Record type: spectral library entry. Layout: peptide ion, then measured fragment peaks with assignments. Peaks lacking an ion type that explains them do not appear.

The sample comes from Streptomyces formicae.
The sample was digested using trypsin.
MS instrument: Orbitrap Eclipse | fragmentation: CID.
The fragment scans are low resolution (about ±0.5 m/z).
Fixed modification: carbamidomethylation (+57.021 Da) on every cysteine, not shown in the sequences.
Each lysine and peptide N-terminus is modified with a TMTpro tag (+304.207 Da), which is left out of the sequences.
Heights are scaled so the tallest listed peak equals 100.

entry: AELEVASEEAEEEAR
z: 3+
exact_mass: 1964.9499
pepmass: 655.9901
[246.09,37] <y(2)>
[358.13,17] <y(3)-NH3>
[375.21,49] <y(3)>
[417.16,18] <y(7)²⁺>
[503.25,26] <b(7)²⁺>
[504.23,90] <y(4)>
[525.15,20] <y(9)²⁺>
[551.93,13] <y(10)-H2O²⁺>
[558.30,100] <b(8)-H2O²⁺>
[567.59,26] <b(8)²⁺>
[632.32,77] <b(9)²⁺>
[633.22,96] <y(5)>
[634.24,22] <y(5) M+1>
[667.73,65] <b(10)²⁺>
[704.35,69] <y(6)>
[705.39,40] <y(6) M+1>
[747.43,64] <b(4)>
[748.26,17] <b(4) M+1>
[796.30,33] <b(12)²⁺ or y(14)²⁺>
[833.40,65] <y(7)>
[834.35,45] <y(7) M+1>
[846.48,46] <b(5)>
[861.37,58] <b(13)²⁺>
[896.36,39] <b(14)²⁺>
[917.54,65] <b(6)>
[1049.38,27] <y(9)>
[1103.47,11] <y(10)-NH3>
[1120.42,11] <y(10)>
[1133.58,11] <b(8)>
Posterior probability: 99%

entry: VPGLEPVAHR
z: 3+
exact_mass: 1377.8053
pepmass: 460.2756
[175.06,8] <y(1)>
[290.14,92] <y(5)²⁺>
[312.20,4] <y(2)>
[336.19,14] <b(4)²⁺>
[354.65,6] <y(6)²⁺>
[383.18,18] <y(3)>
[404.28,43] <b(1)>
[405.24,4] <b(1) M+1>
[454.31,21] <parent-H2O³⁺>
[482.19,6] <y(4)>
[488.25,5] <y(9)²⁺>
[558.35,37] <b(3)>
[559.28,7] <b(3) M+1>
[579.37,100] <y(5)>
[580.32,23] <y(5) M+1>
[602.95,23] <b(9)²⁺>
[671.45,43] <b(4)>
[672.40,7] <b(4) M+1>
[708.41,8] <y(6)>
[709.42,1] <y(6) M+1>
[800.48,47] <b(5)>
[801.46,14] <b(5) M+1>
Posterior probability: 99%

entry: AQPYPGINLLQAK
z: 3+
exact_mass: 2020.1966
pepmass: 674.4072
[451.34,92] <y(1)>
[452.34,14] <y(1) M+1>
[504.29,9] <b(2)>
[522.38,100] <y(2)>
[523.30,20] <y(2) M+1>
[629.85,48] <b(9)²⁺ or y(9)²⁺>
[650.46,27] <y(3)>
[651.29,9] <y(3) M+1>
[686.43,8] <b(10)²⁺>
[763.53,9] <y(4)>
[764.50,25] <b(4)>
[765.43,12] <b(4) M+1>
[785.96,26] <b(12)²⁺>
Posterior probability: 99%

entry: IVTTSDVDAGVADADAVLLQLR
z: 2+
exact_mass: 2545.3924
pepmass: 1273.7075
[390.36,8] <a(1)>
[418.34,35] <b(1)>
[517.37,27] <b(2)>
[518.25,4] <b(2) M+1>
[529.38,5] <y(4)>
[618.38,18] <b(3)>
[642.43,11] <y(5)>
[701.47,6] <b(4)-H2O>
[719.46,13] <b(4)>
[720.46,7] <b(4) M+1>
[788.44,6] <b(5)-H2O>
[812.55,77] <y(7)>
[921.55,79] <b(6)>
[922.53,38] <b(6) M+1>
[927.65,7] <y(8)>
[998.66,71] <y(9)>
[1015.58,4] <y(20)²⁺>
[1020.61,35] <b(7)>
[1021.54,23] <b(7) M+1>
[1113.59,22] <y(10)>
[1114.49,11] <y(10) M+1>
[1135.59,100] <b(8)>
[1136.59,88] <b(8) M+1>
[1184.70,43] <y(11)>
[1206.66,29] <b(9)>
[1283.64,4] <y(12)>
[1340.75,38] <y(13)>
[1362.79,40] <b(11)>
[1411.79,84] <y(14)>
[1433.80,15] <b(12)>
[1509.81,4] <y(15)-NH3>
[1526.87,38] <y(15)>
[1548.81,43] <b(13)>
[1619.81,4] <b(14)>
[1625.88,34] <y(16)>
[1734.86,33] <b(15)>
[1740.91,11] <y(17)>
[1827.95,14] <y(18)>
[1928.97,10] <y(19)>
Posterior probability: 99%